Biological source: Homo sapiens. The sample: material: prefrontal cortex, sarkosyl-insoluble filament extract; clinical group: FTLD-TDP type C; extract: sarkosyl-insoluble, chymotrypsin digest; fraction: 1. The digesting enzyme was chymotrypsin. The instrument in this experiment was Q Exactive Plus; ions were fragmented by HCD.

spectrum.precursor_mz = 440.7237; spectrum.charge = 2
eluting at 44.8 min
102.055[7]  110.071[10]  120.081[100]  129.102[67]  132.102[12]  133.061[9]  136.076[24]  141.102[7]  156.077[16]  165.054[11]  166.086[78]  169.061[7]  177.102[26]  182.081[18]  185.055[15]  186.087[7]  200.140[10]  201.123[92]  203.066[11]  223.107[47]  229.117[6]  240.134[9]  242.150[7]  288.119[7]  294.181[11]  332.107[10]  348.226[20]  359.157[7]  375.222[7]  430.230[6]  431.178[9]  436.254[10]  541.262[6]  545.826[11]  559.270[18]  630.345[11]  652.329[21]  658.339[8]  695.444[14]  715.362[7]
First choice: KVSDEVGF (confidence 0.99)
Modifications: none | Chemical formula: C39H61N9O14 | Matched intensity: 39% | Bonds covered: 4 of 7 | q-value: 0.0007
Matched peaks: 166.086 is y1; 223.107 is y2; 430.230 is b4; 559.270 is b5; 658.339 is b6; 715.362 is b7; 541.262 is b5-H2O; 630.345 is a6; 332.107 is int. SDE; 431.178 is int. VSDE; 102.055 is imm(E); 120.081 is imm(F)